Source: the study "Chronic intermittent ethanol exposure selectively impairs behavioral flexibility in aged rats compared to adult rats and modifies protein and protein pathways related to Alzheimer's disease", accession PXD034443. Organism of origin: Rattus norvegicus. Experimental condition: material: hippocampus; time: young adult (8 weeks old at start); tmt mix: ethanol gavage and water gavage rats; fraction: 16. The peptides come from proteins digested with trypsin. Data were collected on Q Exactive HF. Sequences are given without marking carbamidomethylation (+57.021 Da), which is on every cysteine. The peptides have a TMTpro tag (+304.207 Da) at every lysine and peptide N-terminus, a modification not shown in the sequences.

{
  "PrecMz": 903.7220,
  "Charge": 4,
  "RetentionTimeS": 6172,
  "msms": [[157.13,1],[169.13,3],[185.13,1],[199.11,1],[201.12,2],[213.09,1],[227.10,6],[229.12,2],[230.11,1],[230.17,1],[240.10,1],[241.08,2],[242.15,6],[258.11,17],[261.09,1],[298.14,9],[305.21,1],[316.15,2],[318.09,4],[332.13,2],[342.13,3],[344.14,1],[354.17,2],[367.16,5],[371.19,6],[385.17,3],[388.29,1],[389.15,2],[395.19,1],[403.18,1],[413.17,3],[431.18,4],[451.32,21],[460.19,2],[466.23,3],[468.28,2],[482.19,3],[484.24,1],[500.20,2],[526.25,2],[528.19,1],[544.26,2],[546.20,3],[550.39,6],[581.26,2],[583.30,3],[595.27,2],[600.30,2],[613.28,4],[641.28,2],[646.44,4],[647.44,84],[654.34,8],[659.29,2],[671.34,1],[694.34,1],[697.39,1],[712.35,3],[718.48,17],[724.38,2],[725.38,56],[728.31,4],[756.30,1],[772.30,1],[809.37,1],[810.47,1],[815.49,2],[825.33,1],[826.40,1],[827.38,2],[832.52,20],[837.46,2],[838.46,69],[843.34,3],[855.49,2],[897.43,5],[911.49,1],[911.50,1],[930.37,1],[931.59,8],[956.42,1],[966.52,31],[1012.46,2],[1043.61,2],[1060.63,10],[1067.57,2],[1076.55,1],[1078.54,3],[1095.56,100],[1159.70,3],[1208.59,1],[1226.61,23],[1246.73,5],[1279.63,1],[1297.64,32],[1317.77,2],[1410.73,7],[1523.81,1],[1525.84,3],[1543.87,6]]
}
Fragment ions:
* 451.32 = y1 +K
* 550.39 = y2 +V
* 647.44 = y3 +P
* 718.48 = y4 +A
* 832.52 = y5 +N
* 931.59 = y6 +V
* 1060.63 = y7 +E
* 1159.70 = y8 +V
* 1246.73 = y9 +S
* 1317.77 = y10 +A
* 1543.87 = y12 +PE
* 468.28 = b1 +Y
* 583.30 = b2 +D
* 654.34 = b3 +A
* 725.38 = b4 +A
* 838.46 = b5 +L
* 966.52 = b6 +Q
* 1095.56 = b7 +E
* 1226.61 = b8 +M
* 1297.64 = b9 +A
* 1410.73 = b10 +I
* 1523.81 = b11 +L
* 815.49 = y5-17
* 1043.61 = y7-17
* 1525.84 = y12-18
* 1078.54 = b7-17
* 1208.59 = b8-18
* 1279.63 = b9-18
* 697.39 = a4
* 810.47 = a5
* 1067.57 = a7
* 157.13 = internal-AL-28
* 185.13 = internal-AL
* 199.11 = internal-PE-28
* 201.12 = internal-LS
* 213.09 = internal-DP
* 227.10 = internal-PE
* 229.12 = internal-DI
* 230.11 = internal-QE-28
* 240.10 = internal-QE-18
* 242.15 = internal-LQ
* 258.11 = internal-QE
* 261.09 = internal-EM
* 298.14 = internal-PEA
* 316.15 = internal-LSD
* 318.09 = internal-SDD
* 332.13 = internal-EMA
* 342.13 = internal-DPE
* 344.14 = internal-DDI
* 371.19 = internal-LQE
* 385.17 = internal-PEAS
* 389.15 = internal-QEM
* 413.17 = internal-DPEA
* 431.18 = internal-LSDD
* 460.19 = internal-QEMA
* 484.24 = internal-PEASV
* 613.28 = internal-PEASVE
* 305.21 = whole tag
Top hit: YDAALQEMAILSDDIDPEASVEVNAPVK
Chance of being right: 99%
Error: +0.4 ppm
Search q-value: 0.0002
Species: Rattus norvegicus
Neutral mass: 3610.859 Da